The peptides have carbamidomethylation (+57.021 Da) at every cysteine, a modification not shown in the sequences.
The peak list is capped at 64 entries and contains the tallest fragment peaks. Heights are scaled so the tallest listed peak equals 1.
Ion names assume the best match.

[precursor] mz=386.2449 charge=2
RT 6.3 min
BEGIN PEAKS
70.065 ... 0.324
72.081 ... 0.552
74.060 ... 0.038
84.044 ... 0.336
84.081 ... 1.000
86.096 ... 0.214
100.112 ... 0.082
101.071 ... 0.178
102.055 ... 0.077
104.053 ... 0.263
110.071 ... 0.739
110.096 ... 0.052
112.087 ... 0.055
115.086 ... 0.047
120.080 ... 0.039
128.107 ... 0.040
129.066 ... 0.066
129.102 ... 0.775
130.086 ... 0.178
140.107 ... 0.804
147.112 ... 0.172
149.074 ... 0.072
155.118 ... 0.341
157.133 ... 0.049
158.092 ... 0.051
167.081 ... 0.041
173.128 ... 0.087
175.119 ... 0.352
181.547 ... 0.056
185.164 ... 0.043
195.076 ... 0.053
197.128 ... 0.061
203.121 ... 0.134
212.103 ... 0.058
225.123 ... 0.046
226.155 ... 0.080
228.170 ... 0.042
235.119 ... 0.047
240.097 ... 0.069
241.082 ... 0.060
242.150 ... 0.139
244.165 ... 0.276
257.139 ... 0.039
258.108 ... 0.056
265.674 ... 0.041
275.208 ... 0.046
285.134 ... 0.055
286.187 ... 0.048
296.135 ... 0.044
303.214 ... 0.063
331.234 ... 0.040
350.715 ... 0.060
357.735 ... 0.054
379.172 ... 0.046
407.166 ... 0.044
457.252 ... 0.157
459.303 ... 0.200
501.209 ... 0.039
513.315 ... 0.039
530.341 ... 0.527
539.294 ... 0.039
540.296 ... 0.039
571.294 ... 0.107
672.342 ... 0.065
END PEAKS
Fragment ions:
mz,ion
84.081,Imm-K-NH3
72.081,Imm-V
530.341,y5
175.119,y1
459.303,y4
242.150,b2
303.214,y2
112.087,Imm-R-NH3
357.735,y6++
158.092,y1-NH3
286.187,y2-NH3
225.123,b2-NH3
265.674,y5++
513.315,y5-NH3
Top candidate: GK(+56.03)AGVKR
Estimated confidence: 90%
Mods: propionylation on K2 | Molecular formula: C33H62N12O9 | Calculated monoisotopic mass: 770.4763 Da | Precursor mass error: -1.3 ppm | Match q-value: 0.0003 | From protein: Heterogeneous nuclear ribonucleoproteins C1/C2 (HNRNPC, P07910) | Residues: 93-99 | Taxon: Homo sapiens | Neutral mass: 770.475 Da

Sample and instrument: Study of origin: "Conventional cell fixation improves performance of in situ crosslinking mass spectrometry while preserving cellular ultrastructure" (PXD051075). The study's record names Escherichia coli and Homo sapiens. Sample details: strain: A549; material: cells; treatment: 4% formaldehyde fixation; dose: 1 mM labeling reagent; time: 30 min labeling; medium: Ham's F-12K with 10% FBS. The digesting enzyme was trypsin. Instrument: Orbitrap Eclipse (fragmentation by HCD).